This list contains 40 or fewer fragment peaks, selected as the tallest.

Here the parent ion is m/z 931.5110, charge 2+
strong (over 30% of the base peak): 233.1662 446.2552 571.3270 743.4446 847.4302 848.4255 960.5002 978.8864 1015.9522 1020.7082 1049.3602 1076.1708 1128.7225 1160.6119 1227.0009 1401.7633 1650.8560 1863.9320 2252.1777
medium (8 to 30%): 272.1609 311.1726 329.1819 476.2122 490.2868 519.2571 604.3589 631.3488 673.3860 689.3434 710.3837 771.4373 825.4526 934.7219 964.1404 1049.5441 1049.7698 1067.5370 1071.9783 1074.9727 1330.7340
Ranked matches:
1. FISIAGLTVLGTQDLGEK, 0.90
Mods: none; Precursor error: -6.6 ppm; Bond coverage: 7 of 17; Protein match: Collagen alpha-3(V) chain (COL5A3, P25940)
Peak labels:
446.2552	y4
689.3434	y6
847.4302	y8
960.5002	y9
1160.6119	y11
1330.7340	y13
1401.7633	y14
571.3270	b6-H2O
233.1662	a2
272.1609	int SIA
329.1819	int SIAG

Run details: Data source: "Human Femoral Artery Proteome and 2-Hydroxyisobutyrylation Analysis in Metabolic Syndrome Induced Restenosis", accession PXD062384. This sample is of Homo sapiens origin. Tissue ground in liquid nitrogen, lysed in Triton X-100 buffer with protease inhibitors, acetone precipitated, trypsin digested, reduced and alkylated, desalted on Strata X SPE; Khib peptide enrichment for the modification analysis; timsTOF Pro LC-MS/MS. Digestion protease: trypsin. Instrument | timsTOF Pro. The software merged each recognised isotope cluster into one peak at charge 1.